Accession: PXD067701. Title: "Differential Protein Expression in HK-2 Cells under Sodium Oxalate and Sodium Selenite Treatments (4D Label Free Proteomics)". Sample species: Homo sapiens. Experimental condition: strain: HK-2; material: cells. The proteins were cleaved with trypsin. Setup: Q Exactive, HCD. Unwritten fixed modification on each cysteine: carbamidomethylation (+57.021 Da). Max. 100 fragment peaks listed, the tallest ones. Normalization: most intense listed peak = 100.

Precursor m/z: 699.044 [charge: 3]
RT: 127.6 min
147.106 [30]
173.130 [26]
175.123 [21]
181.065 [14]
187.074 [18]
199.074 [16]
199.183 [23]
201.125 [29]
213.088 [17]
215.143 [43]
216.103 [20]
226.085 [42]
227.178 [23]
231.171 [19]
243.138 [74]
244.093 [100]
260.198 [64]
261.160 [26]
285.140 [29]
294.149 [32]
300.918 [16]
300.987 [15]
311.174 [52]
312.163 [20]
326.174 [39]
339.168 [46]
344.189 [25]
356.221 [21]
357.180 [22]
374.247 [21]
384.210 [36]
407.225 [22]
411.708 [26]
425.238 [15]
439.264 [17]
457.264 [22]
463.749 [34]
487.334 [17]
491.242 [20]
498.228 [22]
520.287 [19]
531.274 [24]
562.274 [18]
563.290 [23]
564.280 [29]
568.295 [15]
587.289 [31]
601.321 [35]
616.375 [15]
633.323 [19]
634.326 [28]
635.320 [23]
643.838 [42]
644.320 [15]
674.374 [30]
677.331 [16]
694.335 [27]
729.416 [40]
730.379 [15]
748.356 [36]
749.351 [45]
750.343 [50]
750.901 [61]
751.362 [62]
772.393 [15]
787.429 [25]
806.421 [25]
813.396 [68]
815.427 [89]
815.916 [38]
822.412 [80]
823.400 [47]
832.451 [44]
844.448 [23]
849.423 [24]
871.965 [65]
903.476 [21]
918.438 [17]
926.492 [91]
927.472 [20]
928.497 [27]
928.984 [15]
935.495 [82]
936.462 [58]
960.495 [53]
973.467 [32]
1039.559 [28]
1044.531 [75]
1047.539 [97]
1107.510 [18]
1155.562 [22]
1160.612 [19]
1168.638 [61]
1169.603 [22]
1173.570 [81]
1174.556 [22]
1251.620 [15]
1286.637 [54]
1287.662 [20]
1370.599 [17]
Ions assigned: 261.160 y_2, 374.247 y_3, 487.334 y_4, 616.375 y_5, 832.451 y_7, 903.476 y_8, 960.495 y_9, 1047.539 y_10, 1160.612 y_11, 285.140 b_2, 384.210 b_3, 531.274 b_4, 694.335 b_5, 822.412 b_6, 411.708 b_6++, 935.495 b_7, 568.295 b_9++, 815.427 y_7-NH3, 918.438 b_7-NH3
Leading candidate: FHVFYQLLSGASEELLNK, probability 99%
PTMs: none; Bonds covered: 14 of 17; Protein match: Unconventional myosin-Ib (MYO1B, O43795); Organism: Homo sapiens; Cleavage: one end was not made by the enzyme; Order taken from the database: F1-H2, S12-E13, N17-K18